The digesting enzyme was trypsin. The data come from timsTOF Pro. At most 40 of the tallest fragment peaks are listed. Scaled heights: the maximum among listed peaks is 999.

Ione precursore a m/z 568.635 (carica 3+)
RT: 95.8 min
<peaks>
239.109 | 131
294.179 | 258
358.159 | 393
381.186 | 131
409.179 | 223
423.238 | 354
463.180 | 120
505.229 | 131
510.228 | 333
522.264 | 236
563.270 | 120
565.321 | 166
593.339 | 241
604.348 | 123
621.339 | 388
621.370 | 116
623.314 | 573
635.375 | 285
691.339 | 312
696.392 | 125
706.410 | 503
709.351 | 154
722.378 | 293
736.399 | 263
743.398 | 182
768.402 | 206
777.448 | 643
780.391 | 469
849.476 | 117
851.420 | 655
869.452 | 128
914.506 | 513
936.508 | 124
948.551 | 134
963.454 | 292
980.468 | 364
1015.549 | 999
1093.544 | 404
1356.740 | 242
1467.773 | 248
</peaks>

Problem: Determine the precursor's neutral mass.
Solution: Multiplying (m/z − 1.00728) by 3 gives a neutral mass of 1702.883 Da.

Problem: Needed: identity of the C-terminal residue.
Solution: K, that is, lysine.

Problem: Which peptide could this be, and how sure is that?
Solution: AFEDILTHAAELVFK [0.99]

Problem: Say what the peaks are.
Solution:
294.179  y2
358.159  EDI internal
381.186  THAA internal
409.179  HAAE internal
463.180  b4
505.229  FEDI internal
621.370  y11^2
635.375  y5
706.410  y6
743.398  y13^2
777.448  y7
914.506  y8
1015.549  y9
1356.740  y12
1467.773  y13-H2O

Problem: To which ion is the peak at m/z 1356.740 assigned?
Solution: The ion observed at m/z 1356.740 is y12. It represents the last 12 residues (DILTHAAELVFK), charge 1+.